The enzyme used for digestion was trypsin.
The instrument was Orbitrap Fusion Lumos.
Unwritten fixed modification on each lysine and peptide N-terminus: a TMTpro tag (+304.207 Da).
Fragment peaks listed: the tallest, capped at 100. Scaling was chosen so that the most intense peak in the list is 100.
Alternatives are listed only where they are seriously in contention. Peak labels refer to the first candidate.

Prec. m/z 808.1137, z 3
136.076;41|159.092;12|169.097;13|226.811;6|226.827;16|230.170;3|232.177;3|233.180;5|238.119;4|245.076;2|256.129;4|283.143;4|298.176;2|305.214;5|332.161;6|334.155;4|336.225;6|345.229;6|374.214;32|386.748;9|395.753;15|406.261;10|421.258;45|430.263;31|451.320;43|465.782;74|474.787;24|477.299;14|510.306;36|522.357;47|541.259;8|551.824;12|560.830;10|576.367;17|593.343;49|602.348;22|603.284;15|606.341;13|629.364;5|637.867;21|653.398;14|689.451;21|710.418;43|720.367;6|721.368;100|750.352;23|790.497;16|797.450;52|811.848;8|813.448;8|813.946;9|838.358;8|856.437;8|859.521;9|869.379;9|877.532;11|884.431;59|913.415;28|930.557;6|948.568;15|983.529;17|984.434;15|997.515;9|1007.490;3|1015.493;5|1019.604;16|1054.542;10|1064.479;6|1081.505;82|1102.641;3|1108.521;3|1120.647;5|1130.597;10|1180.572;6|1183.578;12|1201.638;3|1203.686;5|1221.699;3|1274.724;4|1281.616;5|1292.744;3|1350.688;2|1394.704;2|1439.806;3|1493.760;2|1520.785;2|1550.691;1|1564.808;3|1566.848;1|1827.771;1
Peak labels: y1 at 451.320 | y2 at 522.357 | y3 at 653.398 | y4 at 710.418 | y5 at 797.450 | y6 at 983.529 | y7 at 1130.597 | y8 at 1201.638 | b3 at 576.367 | b4 at 689.451 | b5 at 790.497 | b6 at 877.532 | b7 at 948.568 | b8 at 1019.604 | b9 at 1120.647 | b10 at 1221.699 | b11 at 1292.744 | b12 at 1439.806 | b6-H2O at 859.521 | b7-H2O at 930.557 | b9-H2O at 1102.641 | b10-H2O at 1203.686 | b11-H2O at 1274.724 | imm W at 159.092 | cleaved tag at 305.214
Best candidate: GITITSAATTAFWSGMAK
Estimated probability: 99%
Mods: only the fixed ones | Chemical formula: C97[13C]14H178N22[15N]4O31S | Theoretical neutral mass: 2421.3223 Da | Mass error: -1.3 ppm | Explained intensity: 28% | Measured neutral mass: 2421.319 Da | Order taken from the database: G1-T3